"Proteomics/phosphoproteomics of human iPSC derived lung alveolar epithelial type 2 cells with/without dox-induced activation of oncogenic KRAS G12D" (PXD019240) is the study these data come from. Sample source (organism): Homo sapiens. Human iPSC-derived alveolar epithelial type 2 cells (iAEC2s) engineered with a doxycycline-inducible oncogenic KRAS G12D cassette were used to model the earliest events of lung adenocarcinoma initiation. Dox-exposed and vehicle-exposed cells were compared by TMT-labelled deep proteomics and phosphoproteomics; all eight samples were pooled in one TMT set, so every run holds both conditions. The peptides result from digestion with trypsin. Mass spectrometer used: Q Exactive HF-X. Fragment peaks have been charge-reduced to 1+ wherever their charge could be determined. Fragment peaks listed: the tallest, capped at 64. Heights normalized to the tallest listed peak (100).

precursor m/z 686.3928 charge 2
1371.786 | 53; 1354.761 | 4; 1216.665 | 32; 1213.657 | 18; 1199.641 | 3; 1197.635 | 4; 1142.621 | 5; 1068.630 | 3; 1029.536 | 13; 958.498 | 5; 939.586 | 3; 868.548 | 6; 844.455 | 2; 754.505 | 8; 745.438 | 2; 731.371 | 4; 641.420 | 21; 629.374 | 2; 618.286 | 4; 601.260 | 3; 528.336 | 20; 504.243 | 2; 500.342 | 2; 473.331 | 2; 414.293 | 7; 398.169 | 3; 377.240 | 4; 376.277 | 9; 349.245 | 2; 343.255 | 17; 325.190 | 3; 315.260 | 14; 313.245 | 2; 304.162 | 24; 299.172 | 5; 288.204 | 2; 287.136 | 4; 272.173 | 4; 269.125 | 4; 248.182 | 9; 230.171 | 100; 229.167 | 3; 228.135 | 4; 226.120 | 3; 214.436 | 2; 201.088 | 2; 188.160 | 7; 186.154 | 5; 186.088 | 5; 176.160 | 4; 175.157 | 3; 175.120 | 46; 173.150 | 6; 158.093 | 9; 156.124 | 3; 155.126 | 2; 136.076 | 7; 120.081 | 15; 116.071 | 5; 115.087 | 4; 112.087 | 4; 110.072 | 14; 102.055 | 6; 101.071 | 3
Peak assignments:
230.171: tag ion
1371.786: precursor
175.120: y1
304.162: y2
641.420: b4
528.336: b3
343.255: b1
315.260: a1
1029.536: y9
158.093: y1-NH3
754.505: b5
414.293: b2
868.548: b6
102.055: E immonium
299.172: internal-ANL
958.498: y8
112.087: R-NH3 immonium
287.136: y2-NH3
731.371: y6
618.286: y5
939.586: b7
1068.630: b8
601.260: y5-NH3
500.342: a3
504.243: y4
844.455: y7
Candidate peptides: {"(+229.16)-LANLINAEER": "99%"}
Modifications: a TMT 6/10/11-plex tag on the N-terminus
Molecular formula: C56[13C]4H103N16[15N]O19
Monoisotopic mass: 1370.7721 Da
Share of listed intensity explained: 65%
Cleavages seen: 9 of 9